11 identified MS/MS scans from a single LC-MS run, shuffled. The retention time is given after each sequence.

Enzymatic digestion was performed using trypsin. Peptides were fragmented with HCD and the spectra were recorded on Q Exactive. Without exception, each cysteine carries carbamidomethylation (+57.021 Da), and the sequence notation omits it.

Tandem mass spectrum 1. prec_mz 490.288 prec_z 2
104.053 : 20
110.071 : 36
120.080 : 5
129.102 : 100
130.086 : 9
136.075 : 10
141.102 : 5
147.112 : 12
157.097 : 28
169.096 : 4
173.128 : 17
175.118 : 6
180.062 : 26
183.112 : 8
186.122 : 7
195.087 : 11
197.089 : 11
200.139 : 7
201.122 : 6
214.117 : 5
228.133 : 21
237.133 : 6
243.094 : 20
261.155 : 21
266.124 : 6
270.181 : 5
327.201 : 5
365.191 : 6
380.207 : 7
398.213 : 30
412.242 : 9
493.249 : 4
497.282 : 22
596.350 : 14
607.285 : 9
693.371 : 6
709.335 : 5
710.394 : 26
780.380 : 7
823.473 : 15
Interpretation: GVLNVVHGGK, 99%
Peak annotations: 110.07 [H immonium], 129.10 [a(2)], 130.09 [y(1)-NH3], 147.11 [y(1)], 157.10 [b(2)], 186.12 [y(2)-H2O], 195.09 [internal-HG], 200.14 [internal-LN-CO], 214.12 [internal-NV], 228.13 [internal-LN], 237.13 [internal-VH], 261.16 [y(3)], 270.18 [b(3)], 327.20 [internal-VLN], 380.21 [b(8)-NH3++], 398.21 [y(4)], 412.24 [y(8)++], 497.28 [y(5)], 596.35 [y(6)], 693.37 [y(7)-NH3], 710.39 [y(7)], 823.47 [y(8)]
RT (min): 31.8

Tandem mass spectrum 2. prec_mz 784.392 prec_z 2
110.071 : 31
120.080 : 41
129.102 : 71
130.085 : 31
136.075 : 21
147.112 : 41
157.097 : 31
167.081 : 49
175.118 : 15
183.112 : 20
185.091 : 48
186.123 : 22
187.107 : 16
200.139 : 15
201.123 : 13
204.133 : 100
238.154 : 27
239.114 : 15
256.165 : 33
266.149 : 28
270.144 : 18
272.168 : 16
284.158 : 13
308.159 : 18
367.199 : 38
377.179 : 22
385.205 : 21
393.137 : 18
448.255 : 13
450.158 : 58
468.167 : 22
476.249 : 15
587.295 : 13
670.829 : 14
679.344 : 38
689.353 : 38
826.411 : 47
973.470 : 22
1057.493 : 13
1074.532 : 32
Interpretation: (pyro)-QVPSVTFHTQQQGK, 99%
Peak annotations: 110.07 [H immonium], 120.08 [F immonium], 129.10 [y(1)-H2O], 130.09 [y(1)-NH3], 147.11 [y(1)], 157.10 [internal-PS-CO], 167.08 [internal-PS-H2O], 183.11 [a(2)], 185.09 [internal-PS], 186.12 [y(2)-H2O], 187.11 [y(2)-NH3], 201.12 [internal-VT], 204.13 [y(2)], 239.11 [internal-HT], 266.15 [internal-VPS-H2O], 284.16 [internal-VPS], 308.16 [b(3)], 377.18 [b(4)-H2O], 385.21 [internal-PSVT], 476.25 [b(5)-H2O], 587.30 [y(10)++], 670.83 [y(12)-NH3++], 679.34 [y(12)++], 689.35 [y(6)], 826.41 [y(7)], 973.47 [y(8)], 1057.49 [y(9)-NH3], 1074.53 [y(9)]
RT (min): 67.8

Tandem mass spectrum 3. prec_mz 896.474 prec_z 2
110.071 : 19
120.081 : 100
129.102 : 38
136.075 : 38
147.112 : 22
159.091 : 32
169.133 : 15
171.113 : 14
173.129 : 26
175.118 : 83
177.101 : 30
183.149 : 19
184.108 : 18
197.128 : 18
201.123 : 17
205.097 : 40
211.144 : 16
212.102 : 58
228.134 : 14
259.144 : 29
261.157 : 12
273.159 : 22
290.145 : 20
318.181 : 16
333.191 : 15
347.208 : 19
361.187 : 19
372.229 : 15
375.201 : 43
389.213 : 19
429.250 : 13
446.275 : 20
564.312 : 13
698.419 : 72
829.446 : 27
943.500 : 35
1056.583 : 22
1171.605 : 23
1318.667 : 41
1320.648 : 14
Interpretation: GFIGVFDLNMPVIVDR, 99%
Peak annotations: 120.08 [F immonium], 169.13 [internal-PV-CO], 171.11 [internal-IG], 175.12 [y(1)], 177.10 [a(2)], 197.13 [internal-PV], 205.10 [b(2)], 228.13 [internal-LN], 261.16 [internal-FI], 290.15 [y(2)], 318.18 [b(3)], 347.21 [a(4)], 375.20 [b(4)], 389.21 [y(3)], 698.42 [y(6)], 943.50 [y(8)], 1056.58 [y(9)], 1171.61 [y(10)], 1318.67 [y(11)]
RT (min): 163.8

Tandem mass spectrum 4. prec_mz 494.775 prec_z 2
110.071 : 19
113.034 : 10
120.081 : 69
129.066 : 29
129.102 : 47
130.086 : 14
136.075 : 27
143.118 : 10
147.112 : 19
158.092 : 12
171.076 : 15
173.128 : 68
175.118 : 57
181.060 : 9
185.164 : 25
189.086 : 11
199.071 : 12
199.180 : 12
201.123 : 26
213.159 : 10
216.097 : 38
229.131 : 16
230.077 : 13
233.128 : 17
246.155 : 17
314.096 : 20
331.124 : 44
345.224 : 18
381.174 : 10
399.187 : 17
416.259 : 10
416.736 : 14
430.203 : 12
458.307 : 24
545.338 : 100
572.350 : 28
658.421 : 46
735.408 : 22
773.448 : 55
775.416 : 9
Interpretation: TNDLSLVAR, 99%
Peak annotations: 158.09 [y(1)-NH3], 173.13 [internal-LS-CO], 175.12 [y(1)], 185.16 [internal-LV-CO], 199.07 [b(2)-NH3], 201.12 [internal-LS], 213.16 [internal-LV], 216.10 [b(2)], 229.13 [y(2)-NH3], 230.08 [internal-ND], 246.16 [y(2)], 314.10 [b(3)-NH3], 331.12 [b(3)], 345.22 [y(3)], 458.31 [y(4)], 545.34 [y(5)], 658.42 [y(6)], 773.45 [y(7)]
RT (min): 53.2

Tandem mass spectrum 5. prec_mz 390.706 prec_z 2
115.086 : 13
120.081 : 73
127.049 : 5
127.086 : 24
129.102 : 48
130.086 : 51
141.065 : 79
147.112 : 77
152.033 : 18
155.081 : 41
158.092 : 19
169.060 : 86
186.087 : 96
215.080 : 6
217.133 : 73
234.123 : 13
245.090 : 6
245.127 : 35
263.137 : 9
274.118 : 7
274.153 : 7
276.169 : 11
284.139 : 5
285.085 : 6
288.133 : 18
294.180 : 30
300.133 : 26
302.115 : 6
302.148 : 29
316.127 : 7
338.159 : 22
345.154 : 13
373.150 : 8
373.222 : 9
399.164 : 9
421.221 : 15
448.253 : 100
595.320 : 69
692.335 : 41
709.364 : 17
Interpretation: ANFGPFK, 99%
Peak annotations: 120.08 [F immonium], 127.09 [internal-GP-CO], 129.10 [y(1)-H2O], 130.09 [y(1)-NH3], 147.11 [y(1)], 155.08 [internal-GP], 158.09 [a(2)], 169.06 [b(2)-NH3], 186.09 [b(2)], 217.13 [internal-PF-CO], 245.13 [internal-PF], 276.17 [y(2)-H2O], 294.18 [y(2)], 302.15 [internal-FGP], 316.13 [b(3)-NH3], 373.15 [b(4)-NH3], 373.22 [y(3)-H2O], 448.25 [y(4)], 595.32 [y(5)], 692.34 [y(6)-NH3], 709.36 [y(6)]
RT (min): 55.5

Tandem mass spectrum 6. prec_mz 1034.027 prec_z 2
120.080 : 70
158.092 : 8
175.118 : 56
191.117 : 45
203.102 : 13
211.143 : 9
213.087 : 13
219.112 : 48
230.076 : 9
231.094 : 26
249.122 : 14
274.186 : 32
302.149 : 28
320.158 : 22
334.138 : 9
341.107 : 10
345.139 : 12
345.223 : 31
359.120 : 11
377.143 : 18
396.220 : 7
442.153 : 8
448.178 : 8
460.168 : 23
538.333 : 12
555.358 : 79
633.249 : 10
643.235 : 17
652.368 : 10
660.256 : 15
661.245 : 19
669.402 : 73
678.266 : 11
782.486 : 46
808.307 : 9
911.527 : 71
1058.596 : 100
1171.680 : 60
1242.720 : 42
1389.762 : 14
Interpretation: AFTENDFALFEINPLAVR, 99%
Peak annotations: 120.08 [F immonium], 158.09 [y(1)-NH3], 175.12 [y(1)], 191.12 [a(2)], 203.10 [internal-TE-CO], 211.14 [internal-PL], 213.09 [internal-TE-H2O], 219.11 [b(2)], 230.08 [internal-ND], 231.09 [internal-TE], 249.12 [internal-FT], 274.19 [y(2)], 302.15 [b(3)-H2O], 320.16 [b(3)], 334.14 [internal-DFA], 341.11 [internal-END-H2O], 345.14 [internal-TEN], 345.22 [y(3)], 359.12 [internal-END], 377.14 [internal-NDF], 396.22 [internal-NPLA], 448.18 [internal-NDFA], 460.17 [internal-TEND], 538.33 [y(5)-NH3], 555.36 [y(5)], 660.26 [b(6)-H2O], 661.25 [b(6)-NH3], 669.40 [y(6)], 678.27 [b(6)], 782.49 [y(7)], 808.31 [b(7)-NH3], 911.53 [y(8)], 1058.60 [y(9)], 1171.68 [y(10)], 1242.72 [y(11)]
RT (min): 164.8

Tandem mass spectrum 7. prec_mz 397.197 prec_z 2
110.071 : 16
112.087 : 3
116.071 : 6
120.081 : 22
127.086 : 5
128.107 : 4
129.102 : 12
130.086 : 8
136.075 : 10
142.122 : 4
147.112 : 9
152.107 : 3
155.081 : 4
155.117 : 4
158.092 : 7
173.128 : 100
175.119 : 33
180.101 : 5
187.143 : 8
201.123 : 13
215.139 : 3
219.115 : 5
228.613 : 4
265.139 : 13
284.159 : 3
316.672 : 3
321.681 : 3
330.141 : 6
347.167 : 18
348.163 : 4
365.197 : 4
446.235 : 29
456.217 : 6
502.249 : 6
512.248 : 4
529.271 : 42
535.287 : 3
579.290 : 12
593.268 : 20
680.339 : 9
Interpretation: SIM(ox)VGDR, 98%
Peak annotations: 112.09 [R-NH3 immonium], 158.09 [y(1)-NH3], 173.13 [a(2)], 175.12 [y(1)], 201.12 [b(2)], 284.16 [b(3)-CH4SO], 330.14 [y(3)-NH3], 347.17 [y(3)], 365.20 [precursor-CH4SO++], 446.24 [y(4)], 529.27 [y(5)-CH4SO], 593.27 [y(5)]
RT (min): 18.3

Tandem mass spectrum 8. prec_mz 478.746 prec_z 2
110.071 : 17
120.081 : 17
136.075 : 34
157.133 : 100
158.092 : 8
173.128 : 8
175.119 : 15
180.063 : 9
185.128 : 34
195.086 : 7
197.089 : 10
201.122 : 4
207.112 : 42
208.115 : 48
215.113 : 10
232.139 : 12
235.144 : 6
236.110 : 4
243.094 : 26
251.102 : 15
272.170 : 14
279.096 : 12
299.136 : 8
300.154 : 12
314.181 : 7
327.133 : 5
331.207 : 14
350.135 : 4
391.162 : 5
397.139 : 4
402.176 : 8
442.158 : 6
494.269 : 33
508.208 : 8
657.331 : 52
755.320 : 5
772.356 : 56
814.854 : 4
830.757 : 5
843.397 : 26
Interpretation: LADYYVGR, 99%
Peak annotations: 136.08 [Y immonium], 157.13 [a(2)], 158.09 [y(1)-NH3], 175.12 [y(1)], 185.13 [b(2)], 215.11 [y(2)-NH3], 232.14 [y(2)], 251.10 [internal-DY-CO], 279.10 [internal-DY], 299.14 [internal-YY-CO], 300.15 [b(3)], 314.18 [y(3)-NH3], 327.13 [internal-YY], 331.21 [y(3)], 350.14 [internal-ADY], 442.16 [internal-DYY], 494.27 [y(4)], 657.33 [y(5)], 772.36 [y(6)], 843.40 [y(7)]
RT (min): 47.2

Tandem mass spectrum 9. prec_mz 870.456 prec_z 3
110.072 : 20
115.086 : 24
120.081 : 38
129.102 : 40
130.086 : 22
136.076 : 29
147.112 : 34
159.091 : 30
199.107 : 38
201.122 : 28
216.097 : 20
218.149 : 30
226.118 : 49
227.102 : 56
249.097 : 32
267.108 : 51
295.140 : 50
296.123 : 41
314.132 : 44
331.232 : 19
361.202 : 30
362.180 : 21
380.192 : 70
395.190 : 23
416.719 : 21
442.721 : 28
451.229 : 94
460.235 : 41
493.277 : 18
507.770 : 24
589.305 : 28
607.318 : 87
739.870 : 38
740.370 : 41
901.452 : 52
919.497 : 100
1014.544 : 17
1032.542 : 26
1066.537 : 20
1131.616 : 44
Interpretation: EHLINPQSLVPESVM(ox)PSFAWLAK, 99%
Peak annotations: 110.07 [H immonium], 120.08 [F immonium], 129.10 [y(1)-H2O], 130.09 [y(1)-NH3], 147.11 [y(1)], 159.09 [W immonium], 199.11 [internal-PE-CO], 201.12 [y(2)-NH3], 216.10 [internal-QS], 218.15 [y(2)], 226.12 [internal-PQ], 227.10 [internal-PE], 249.10 [b(2)-H2O], 267.11 [b(2)], 296.12 [internal-PES-H2O], 314.13 [internal-PES], 331.23 [y(3)], 362.18 [b(3)-H2O], 380.19 [b(3)], 416.72 [b(7)++], 451.23 [b(8)-H2O++], 460.24 [b(8)++], 493.28 [b(4)], 507.77 [b(9)-H2O++], 589.31 [b(5)-H2O], 607.32 [b(5)], 739.87 [y(13)++], 740.37 [y(13)++ 13C], 901.45 [b(8)-H2O], 919.50 [y(8)], 1032.54 [b(9)], 1066.54 [y(9)], 1131.62 [b(10)]
RT (min): 145.5

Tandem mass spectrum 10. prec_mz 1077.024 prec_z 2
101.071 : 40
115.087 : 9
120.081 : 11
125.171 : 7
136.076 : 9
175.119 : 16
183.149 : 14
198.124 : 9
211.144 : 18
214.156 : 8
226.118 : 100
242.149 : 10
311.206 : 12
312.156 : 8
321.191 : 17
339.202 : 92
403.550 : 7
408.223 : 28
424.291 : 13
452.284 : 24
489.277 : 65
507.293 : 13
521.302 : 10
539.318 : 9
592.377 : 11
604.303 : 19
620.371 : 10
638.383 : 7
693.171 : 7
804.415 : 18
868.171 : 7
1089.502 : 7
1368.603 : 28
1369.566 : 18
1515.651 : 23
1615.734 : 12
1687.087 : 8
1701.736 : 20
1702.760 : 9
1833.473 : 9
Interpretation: LPQLSVFGNDYDTVDGTGVR, 99%
Peak annotations: 101.07 [Q immonium], 120.08 [F immonium], 136.08 [Y immonium], 175.12 [y(1)], 183.15 [a(2)], 198.12 [internal-PQ-CO], 211.14 [b(2)], 214.16 [internal-QL-CO], 226.12 [internal-PQ], 242.15 [internal-QL], 311.21 [a(3)], 321.19 [b(3)-H2O], 339.20 [b(3)], 424.29 [a(4)], 452.28 [b(4)], 489.28 [y(5)], 521.30 [b(5)-H2O], 539.32 [b(5)], 604.30 [y(6)], 620.37 [b(6)-H2O], 638.38 [b(6)], 804.42 [y(8)], 1368.60 [y(13)], 1515.65 [y(14)]
RT (min): 122.9

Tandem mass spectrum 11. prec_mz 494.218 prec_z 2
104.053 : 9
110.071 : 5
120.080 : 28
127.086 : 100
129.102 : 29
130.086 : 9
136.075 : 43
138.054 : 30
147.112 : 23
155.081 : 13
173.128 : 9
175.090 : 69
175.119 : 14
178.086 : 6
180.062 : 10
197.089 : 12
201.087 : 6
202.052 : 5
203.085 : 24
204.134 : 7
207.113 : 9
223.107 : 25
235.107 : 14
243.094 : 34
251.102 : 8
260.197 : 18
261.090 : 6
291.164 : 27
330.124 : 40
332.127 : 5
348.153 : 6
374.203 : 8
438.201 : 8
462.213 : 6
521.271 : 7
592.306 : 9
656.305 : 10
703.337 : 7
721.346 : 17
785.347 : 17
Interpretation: AMEAFM(ox)SGK, 99%
Peak annotations: 104.05 [M immonium], 120.08 [F immonium], 129.10 [y(1)-H2O], 130.09 [y(1)-NH3], 147.11 [y(1)], 175.09 [a(2)], 203.09 [b(2)], 204.13 [y(2)], 291.16 [y(3)], 332.13 [b(3)], 348.15 [internal-EAF], 374.20 [y(4)-CH4SO], 438.20 [y(4)], 521.27 [y(5)-CH4SO], 592.31 [y(6)-CH4SO], 656.31 [y(6)], 721.35 [y(7)-CH4SO], 785.35 [y(7)]
RT (min): 29.1